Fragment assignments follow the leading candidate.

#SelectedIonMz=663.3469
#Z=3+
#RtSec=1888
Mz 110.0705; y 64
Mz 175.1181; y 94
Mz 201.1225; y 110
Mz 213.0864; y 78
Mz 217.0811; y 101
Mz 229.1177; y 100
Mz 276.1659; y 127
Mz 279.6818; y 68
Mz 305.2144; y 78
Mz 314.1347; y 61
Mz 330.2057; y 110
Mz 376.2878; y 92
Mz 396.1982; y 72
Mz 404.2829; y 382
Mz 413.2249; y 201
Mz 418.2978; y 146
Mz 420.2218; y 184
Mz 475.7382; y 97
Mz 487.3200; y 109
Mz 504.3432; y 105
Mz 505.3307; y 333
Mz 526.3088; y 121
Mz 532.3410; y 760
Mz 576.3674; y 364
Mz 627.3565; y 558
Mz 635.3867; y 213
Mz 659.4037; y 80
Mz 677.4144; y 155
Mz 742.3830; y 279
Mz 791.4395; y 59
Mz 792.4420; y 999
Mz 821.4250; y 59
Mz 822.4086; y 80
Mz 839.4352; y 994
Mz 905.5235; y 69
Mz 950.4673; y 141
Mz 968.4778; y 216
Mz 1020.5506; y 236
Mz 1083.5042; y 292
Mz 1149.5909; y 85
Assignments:
y1	175.1181
y2	276.1659
y3	413.2249
y4	526.3088
y5	627.3565
y6	742.3830
y7	839.4352
y7++	420.2218
y8	968.4778
y9	1083.5042
b1	404.2829
b2	505.3307
b3	576.3674
b4	677.4144
b5	792.4420
b6	905.5235
b7	1020.5506
b8	1149.5909
y3-NH3	396.1982
y7-H2O	821.4250
y7-NH3	822.4086
y8-H2O	950.4673
y8-H2O++	475.7382
b2-H2O	487.3200
b4-H2O	659.4037
a1	376.2878
int. DL-CO	201.1225
int. PD	213.0864
int. TD	217.0811
int. DL	229.1177
int. PDT	314.1347
imm. H	110.0705
intact tag	305.2144
Hits:
#1 (+304.21)-VTATDLDEPDTLHTR (0.99)
Elemental formula: C78[13C]7H139N21[15N]2O31 | Monoisotopic mass: 1987.0183 Da | Error: +0.3 ppm | Share of listed intensity explained: 83% | Protein: Desmocollin-1 (DSC1, Q08554) | Taxon: Homo sapiens | Residues whose order the peaks leave open: none

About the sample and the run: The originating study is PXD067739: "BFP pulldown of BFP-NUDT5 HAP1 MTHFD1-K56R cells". The sample analysed here came from Homo sapiens. Conditions of this sample: strain: HAP1; material: cells; genotype: MTHFD1 K56R; extract: BFP pulldown. Proteolysis: trypsin. Note that the data were acquired on Orbitrap Fusion Lumos with HCD fragmentation.